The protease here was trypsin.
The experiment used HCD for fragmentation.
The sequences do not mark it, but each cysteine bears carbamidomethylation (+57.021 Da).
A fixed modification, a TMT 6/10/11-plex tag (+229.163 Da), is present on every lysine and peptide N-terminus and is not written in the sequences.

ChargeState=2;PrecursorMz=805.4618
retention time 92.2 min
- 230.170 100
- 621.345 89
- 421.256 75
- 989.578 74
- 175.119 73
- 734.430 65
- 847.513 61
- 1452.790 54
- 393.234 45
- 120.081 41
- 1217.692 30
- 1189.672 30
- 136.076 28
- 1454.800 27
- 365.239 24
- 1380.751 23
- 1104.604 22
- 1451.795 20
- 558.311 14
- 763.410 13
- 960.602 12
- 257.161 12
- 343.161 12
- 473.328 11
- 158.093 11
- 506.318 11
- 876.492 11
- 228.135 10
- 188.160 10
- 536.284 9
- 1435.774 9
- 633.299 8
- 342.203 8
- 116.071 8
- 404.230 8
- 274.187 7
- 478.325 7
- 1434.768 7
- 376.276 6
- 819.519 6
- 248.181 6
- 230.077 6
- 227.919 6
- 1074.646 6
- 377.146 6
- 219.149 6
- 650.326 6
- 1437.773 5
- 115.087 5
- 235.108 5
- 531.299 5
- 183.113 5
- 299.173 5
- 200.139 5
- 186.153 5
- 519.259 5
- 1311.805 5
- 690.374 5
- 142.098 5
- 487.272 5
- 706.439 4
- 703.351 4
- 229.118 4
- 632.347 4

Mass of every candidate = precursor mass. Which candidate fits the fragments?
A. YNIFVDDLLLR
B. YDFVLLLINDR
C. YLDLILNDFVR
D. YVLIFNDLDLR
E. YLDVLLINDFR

The answer is YLDLILNDFVR, option C. Matched b and y ions by option: 3 for A, 3 for B, 18 for C, 3 for D and 7 for E.

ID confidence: 99%
Peaks accounted for: immonium F = 120.081; immonium Y = 136.076; y1-NH3 = 158.093; y1 = 175.119; internal LN-CO = 200.139; internal LN = 228.135; internal LD = 229.118; internal ND = 230.077; whole tag = 230.170; y2-NH3 = 257.161; y2 = 274.187; internal LDL = 342.203; internal LND = 343.161; a1 = 365.239; internal NDF = 377.146; b1 = 393.234; y3-NH3 = 404.230; y3 = 421.256; a2 = 478.325; b2 = 506.318; y4-NH3 = 519.259; y4 = 536.284; b3 = 621.345; y5-NH3 = 633.299; y5 = 650.326; a4 = 706.439; b4 = 734.430; y6 = 763.410; a5 = 819.519; b5 = 847.513; y7 = 876.492; b6 = 960.602; y8 = 989.578; b7 = 1074.646; y9 = 1104.604; b8 = 1189.672; y10 = 1217.692